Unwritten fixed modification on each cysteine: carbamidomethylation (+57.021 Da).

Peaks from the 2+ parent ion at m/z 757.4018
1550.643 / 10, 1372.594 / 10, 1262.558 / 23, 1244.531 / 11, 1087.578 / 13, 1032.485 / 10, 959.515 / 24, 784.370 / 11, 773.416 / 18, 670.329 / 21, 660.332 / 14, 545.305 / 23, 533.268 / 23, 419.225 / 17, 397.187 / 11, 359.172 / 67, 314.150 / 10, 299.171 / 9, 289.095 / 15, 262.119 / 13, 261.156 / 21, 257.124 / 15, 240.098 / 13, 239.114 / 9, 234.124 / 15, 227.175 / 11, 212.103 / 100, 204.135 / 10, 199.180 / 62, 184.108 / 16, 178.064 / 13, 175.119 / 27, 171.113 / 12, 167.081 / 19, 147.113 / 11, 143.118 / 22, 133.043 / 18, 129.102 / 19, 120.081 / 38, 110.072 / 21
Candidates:
  AVQQQSVIDAIADR	99%
Mods: none | Calculated mass: 1512.7896 Da | Organism: Spodoptera frugiperda | Stretches of unproven order: A1-V2, S6-V7, A10-D13
Annotation:
1550.643 / 10 = n/a, 1372.594 / 10 = n/a, 1262.558 / 23 = n/a, 1244.531 / 11 = n/a, 1087.578 / 13 = y10, 1032.485 / 10 = n/a, 959.515 / 24 = y9, 784.370 / 11 = n/a, 773.416 / 18 = y7, 670.329 / 21 = n/a, 660.332 / 14 = y6, 545.305 / 23 = y5, 533.268 / 23 = n/a, 419.225 / 17 = n/a, 397.187 / 11 = n/a, 359.172 / 67 = n/a, 314.150 / 10 = n/a, 299.171 / 9 = b3, 289.095 / 15 = n/a, 262.119 / 13 = n/a, 261.156 / 21 = n/a, 257.124 / 15 = n/a, 240.098 / 13 = n/a, 239.114 / 9 = n/a, 234.124 / 15 = n/a, 227.175 / 11 = n/a, 212.103 / 100 = n/a, 204.135 / 10 = n/a, 199.180 / 62 = n/a, 184.108 / 16 = n/a, 178.064 / 13 = n/a, 175.119 / 27 = y1, 171.113 / 12 = b2, 167.081 / 19 = n/a, 147.113 / 11 = n/a, 143.118 / 22 = a2, 133.043 / 18 = n/a, 129.102 / 19 = n/a, 120.081 / 38 = n/a, 110.072 / 21 = n/a

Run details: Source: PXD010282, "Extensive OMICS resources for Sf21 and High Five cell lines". The study covers Spodoptera frugiperda and Trichoplusia ni. Proteins were proteolysed with trypsin. Multiply charged fragments may be listed at their singly charged m/z, since the data were charge-deconvoluted.